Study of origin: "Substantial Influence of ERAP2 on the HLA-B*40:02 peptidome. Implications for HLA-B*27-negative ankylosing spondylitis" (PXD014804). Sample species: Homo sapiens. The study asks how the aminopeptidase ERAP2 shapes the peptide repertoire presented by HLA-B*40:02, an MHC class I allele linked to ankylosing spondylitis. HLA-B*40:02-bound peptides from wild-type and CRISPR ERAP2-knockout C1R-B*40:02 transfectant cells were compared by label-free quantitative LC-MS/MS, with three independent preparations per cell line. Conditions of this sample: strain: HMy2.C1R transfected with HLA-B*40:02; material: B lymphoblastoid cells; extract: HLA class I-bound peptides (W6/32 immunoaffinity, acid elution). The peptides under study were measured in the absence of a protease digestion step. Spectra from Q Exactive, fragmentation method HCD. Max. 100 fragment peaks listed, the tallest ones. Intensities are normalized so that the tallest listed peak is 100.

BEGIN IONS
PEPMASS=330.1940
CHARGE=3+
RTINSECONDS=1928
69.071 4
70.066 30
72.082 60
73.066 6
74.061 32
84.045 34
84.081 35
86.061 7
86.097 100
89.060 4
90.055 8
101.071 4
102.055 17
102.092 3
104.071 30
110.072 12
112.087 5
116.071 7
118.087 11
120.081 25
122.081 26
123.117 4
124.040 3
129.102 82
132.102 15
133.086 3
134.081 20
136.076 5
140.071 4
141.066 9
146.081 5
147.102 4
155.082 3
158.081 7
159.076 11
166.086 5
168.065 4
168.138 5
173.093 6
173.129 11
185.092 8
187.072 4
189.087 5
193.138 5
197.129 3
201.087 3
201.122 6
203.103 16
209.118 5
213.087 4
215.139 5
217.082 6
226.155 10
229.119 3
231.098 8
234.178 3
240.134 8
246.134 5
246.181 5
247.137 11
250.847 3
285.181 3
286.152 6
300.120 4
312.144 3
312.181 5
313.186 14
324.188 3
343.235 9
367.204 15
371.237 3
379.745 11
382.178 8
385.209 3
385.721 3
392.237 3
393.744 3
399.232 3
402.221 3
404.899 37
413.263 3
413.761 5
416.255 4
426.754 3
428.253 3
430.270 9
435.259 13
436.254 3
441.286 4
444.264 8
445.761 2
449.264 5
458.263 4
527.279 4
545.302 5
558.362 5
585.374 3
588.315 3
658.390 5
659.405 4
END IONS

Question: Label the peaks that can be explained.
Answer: {"118.087": "y1 +V", "246.181": "y2 +K", "343.235": "y3 +P", "430.270": "y4 +S", "558.362": "y5 +K", "379.745": "y7^2+ +SL", "444.264": "y8^2+ +E", "231.098": "b2 +TE", "436.254": "b8^2+", "435.259": "y8-18^2+", "213.087": "b2-18", "300.120": "b3-18", "74.061": "a1", "203.103": "a2", "324.188": "precursor-18^3+", "313.186": "internal KSP", "416.255": "internal SLKS", "441.286": "internal KSPK", "458.263": "internal ESLK", "70.066": "imm(P)", "72.082": "imm(V)", "84.045": "imm(E-18)", "84.081": "imm(K-17)", "86.097": "imm(L/I)", "102.055": "imm(E)"}

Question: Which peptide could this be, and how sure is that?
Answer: {"TESLKSPKV": "99%"}

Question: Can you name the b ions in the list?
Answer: b2 and b8.

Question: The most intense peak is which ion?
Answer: m/z 86.097 is identified as imm(L/I), representing the immonium ion of leucine or isoleucine.

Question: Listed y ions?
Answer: y1, y2, y3, y4, y5, y7 and y8.